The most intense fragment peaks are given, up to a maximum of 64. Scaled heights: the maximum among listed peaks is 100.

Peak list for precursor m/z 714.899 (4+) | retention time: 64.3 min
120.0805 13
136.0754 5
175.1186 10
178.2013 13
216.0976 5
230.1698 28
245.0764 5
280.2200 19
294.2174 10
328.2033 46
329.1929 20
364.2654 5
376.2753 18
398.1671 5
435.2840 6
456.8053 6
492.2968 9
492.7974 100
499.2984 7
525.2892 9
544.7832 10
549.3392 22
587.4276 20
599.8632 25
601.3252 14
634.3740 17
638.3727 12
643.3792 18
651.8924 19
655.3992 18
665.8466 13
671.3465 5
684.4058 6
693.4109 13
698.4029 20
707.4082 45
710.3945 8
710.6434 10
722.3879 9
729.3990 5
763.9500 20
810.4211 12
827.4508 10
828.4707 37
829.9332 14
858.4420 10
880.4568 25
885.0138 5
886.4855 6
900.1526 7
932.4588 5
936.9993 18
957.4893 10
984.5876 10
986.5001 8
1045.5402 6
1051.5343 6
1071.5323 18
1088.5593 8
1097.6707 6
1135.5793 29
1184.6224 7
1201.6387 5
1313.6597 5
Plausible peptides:
  (+229.16)-K(+229.16)PANDITSQLEINFGDLGRPGR (0.99)
Modified residues: a TMT 6/10/11-plex tag on the N-terminus and a TMT 6/10/11-plex tag on K1 | Monoisotopic mass: 2855.5659 Da | Intensity explained: 81% | Bonds covered: 15 of 21 | Source protein: SERPINE1 mRNA-binding protein 1 (Serbp1, Q9CY58) | Organism: Mus musculus | Neutral mass: 2855.567 Da
Assigned peaks:
m/z 120.0805: immonium F
m/z 175.1186: y1
m/z 216.0976: int. SQ
m/z 230.1698: tag ion
m/z 294.2174: b1²⁺
m/z 328.2033: y6²⁺
m/z 329.1929: y3
m/z 398.1671: int. PAND
m/z 435.2840: b4²⁺
m/z 492.7974: b5²⁺
m/z 525.2892: y5-NH3
m/z 544.7832: y10²⁺
m/z 549.3392: b6²⁺
m/z 587.4276: b1
m/z 599.8632: b7²⁺
m/z 601.3252: y11²⁺
m/z 634.3740: b8-H2O²⁺
m/z 638.3727: y6-NH3
m/z 643.3792: b8²⁺
m/z 655.3992: y6
m/z 665.8466: y12²⁺
m/z 698.4029: b9-H2O²⁺
m/z 707.4082: b9²⁺
m/z 710.3945: prec-H2O⁴⁺
m/z 710.6434: prec-NH3⁴⁺
m/z 722.3879: y13²⁺
m/z 763.9500: b10²⁺
m/z 810.4211: y8-NH3
m/z 827.4508: y8
m/z 828.4707: b11²⁺
m/z 829.9332: y15²⁺
m/z 880.4568: y16²⁺
m/z 885.0138: b12²⁺
m/z 936.9993: y17²⁺
m/z 957.4893: y9-NH3
m/z 984.5876: b5
m/z 1051.5343: y19²⁺
m/z 1071.5323: y10-NH3
m/z 1088.5593: y10
m/z 1097.6707: b6
m/z 1135.5793: y21²⁺
m/z 1184.6224: y11-NH3
m/z 1201.6387: y11
m/z 1313.6597: y12-NH3

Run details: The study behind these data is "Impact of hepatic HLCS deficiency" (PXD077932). Material from Mus musculus was analysed. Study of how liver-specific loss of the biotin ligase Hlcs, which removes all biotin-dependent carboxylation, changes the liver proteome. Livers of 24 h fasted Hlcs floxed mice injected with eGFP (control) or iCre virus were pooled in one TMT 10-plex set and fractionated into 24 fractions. Experimental condition: run type: fraction series; material: liver; genotype: Hlcs floxed; time: 24 h fasted; tmt mix: eGFP-injected control and iCre-injected Hlcs liver knockout; fraction: 10. Proteolytic enzyme: trypsin. MS2 spectra: HCD, acquired on Orbitrap Fusion Lumos.